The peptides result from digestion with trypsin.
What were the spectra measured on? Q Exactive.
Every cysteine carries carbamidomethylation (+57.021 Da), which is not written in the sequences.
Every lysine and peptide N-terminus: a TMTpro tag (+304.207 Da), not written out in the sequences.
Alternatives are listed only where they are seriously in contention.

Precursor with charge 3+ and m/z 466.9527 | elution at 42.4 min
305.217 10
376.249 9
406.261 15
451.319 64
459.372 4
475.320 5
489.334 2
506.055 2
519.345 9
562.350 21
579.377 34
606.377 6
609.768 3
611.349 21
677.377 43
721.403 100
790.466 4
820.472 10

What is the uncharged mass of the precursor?
A neutral mass of 1397.836 Da follows from (m/z − 1.00728) × 3.

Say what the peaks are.
451.319 = y1, 579.377 = y2, 406.261 = b1, 519.345 = b2, 606.377 = b3, 721.403 = b4, 820.472 = b5, 562.350 = y2-17

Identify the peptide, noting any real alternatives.
TLSDVQK
Conf.: 0.99

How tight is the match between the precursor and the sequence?
We calculate m/z 466.9531, so the error is -0.9 ppm.

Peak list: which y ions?
y1 and y2.

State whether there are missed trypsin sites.
The peptide contains none.

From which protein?
Choline transporter-like protein 1 (SLC44A1, Q8WWI5), residues 124 to 130.